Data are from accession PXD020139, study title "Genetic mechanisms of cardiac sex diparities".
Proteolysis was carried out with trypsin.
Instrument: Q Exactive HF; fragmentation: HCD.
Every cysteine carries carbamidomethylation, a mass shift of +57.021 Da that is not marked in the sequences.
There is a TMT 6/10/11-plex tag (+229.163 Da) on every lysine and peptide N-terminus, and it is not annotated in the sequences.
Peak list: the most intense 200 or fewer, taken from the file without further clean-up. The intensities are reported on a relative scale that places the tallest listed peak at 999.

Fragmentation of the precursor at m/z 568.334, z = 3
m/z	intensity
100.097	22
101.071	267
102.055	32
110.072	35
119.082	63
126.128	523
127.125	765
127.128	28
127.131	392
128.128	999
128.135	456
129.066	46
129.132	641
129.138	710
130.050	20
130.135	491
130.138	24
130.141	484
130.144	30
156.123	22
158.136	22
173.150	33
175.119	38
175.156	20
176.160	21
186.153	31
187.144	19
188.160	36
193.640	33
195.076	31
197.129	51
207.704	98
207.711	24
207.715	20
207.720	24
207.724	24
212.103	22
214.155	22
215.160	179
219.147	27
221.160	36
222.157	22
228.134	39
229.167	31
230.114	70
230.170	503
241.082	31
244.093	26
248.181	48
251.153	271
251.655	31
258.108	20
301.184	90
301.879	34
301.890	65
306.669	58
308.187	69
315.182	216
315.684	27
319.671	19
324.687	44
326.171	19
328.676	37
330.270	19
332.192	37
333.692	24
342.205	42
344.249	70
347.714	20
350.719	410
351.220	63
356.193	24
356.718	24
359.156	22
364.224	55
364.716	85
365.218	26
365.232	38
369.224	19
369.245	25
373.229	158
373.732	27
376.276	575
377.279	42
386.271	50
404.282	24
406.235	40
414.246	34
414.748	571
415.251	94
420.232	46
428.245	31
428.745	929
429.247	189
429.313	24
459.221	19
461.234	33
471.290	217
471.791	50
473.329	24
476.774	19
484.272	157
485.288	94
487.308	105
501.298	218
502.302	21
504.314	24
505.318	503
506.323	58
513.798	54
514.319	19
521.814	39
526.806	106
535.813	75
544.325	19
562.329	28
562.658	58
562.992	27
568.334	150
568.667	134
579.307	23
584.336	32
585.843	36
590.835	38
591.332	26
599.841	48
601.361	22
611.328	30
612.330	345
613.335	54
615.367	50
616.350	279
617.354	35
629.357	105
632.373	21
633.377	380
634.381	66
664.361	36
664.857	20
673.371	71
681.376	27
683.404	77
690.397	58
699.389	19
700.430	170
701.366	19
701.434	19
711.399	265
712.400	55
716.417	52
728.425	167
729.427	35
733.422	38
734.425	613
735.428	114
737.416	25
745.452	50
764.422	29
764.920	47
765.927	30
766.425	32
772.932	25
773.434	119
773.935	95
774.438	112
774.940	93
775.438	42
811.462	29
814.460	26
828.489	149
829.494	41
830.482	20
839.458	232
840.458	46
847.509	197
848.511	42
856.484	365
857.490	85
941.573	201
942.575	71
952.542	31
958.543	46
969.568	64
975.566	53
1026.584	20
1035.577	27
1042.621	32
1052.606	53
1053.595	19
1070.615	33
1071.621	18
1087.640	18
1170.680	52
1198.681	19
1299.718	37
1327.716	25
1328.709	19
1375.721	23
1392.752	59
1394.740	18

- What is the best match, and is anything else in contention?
  - RDQVQITQEK (99%)

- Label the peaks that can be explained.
    101.071 imm Q
  102.055 imm E
  126.128 tag reporter
  127.125 tag reporter
  127.128 tag reporter
  127.131 tag reporter
  128.128 tag reporter
  128.135 tag reporter
  129.132 tag reporter
  129.138 tag reporter
  130.135 tag reporter
  130.138 tag reporter
  130.141 tag reporter
  130.144 tag reporter
  193.640 b1++
  212.103 TQ-H2O internal
  228.134 QV internal
  230.114 TQ internal
  230.170 tag ion
  244.093 DQ internal
  251.153 b2++
  251.655 b2++ iso1
  258.108 QE internal
  306.669 b3-NH3++
  308.187 y3-H2O++
  315.182 b3++
  315.684 b3++ iso1
  356.193 QVQ internal
  359.156 TQE internal
  364.716 b4++
  365.218 b4++ iso1
  376.276 y1
  377.279 y1 iso1
  386.271 b1
  420.232 b5-NH3++
  428.745 b5++
  429.247 b5++ iso1
  476.774 b6-NH3++
  484.272 b2-NH3
  485.288 b6++
  487.308 y2-H2O
  501.298 b2
  502.302 b2 iso1
  505.318 y2
  506.323 y2 iso1
  526.806 b7-H2O++
  535.813 b7++
  562.329 prec-H2O+++
  562.658 prec-NH3+++
  562.992 prec-NH3+++ iso1
  568.334 prec+++
  568.667 prec+++ iso1
  590.835 b8-H2O++
  591.332 b8-H2O++ iso1
  599.841 b8++
  601.361 a3
  612.330 b3-NH3
  613.335 b3-NH3 iso1
  615.367 y3-H2O
  616.350 y3-NH3
  617.354 y3-NH3 iso1
  629.357 b3
  633.377 y3
  634.381 y3 iso1
  664.361 b9++
  664.857 b9++ iso1
  700.430 a4
  701.434 a4 iso1
  711.399 b4-NH3
  712.400 b4-NH3 iso1
  716.417 y4-H2O
  728.425 b4
  729.427 b4 iso1
  734.425 y4
  735.428 y4 iso1
  828.489 a5
  829.494 a5 iso1
  830.482 y5-NH3
  839.458 b5-NH3
  840.458 b5-NH3 iso1
  847.509 y5
  848.511 y5 iso1
  856.484 b5
  857.490 b5 iso1
  941.573 a6
  942.575 a6 iso1
  952.542 b6-NH3
  958.543 y6-NH3
  969.568 b6
  975.566 y6
  1042.621 a7
  1052.606 b7-H2O
  1053.595 b7-NH3
  1070.615 b7
  1071.621 b7 iso1
  1170.680 a8
  1198.681 b8
  1299.718 y9-H2O
  1327.716 b9
  1328.709 b9 iso1

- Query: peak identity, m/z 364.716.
  That's b4++ at m/z 364.716, in other words the first 4 residues (RDQV), charge 2+.

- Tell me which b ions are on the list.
  b1, b2, b3, b4, b5, b6, b7, b8 and b9.

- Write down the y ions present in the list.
  y1, y2, y3, y4, y5 and y6.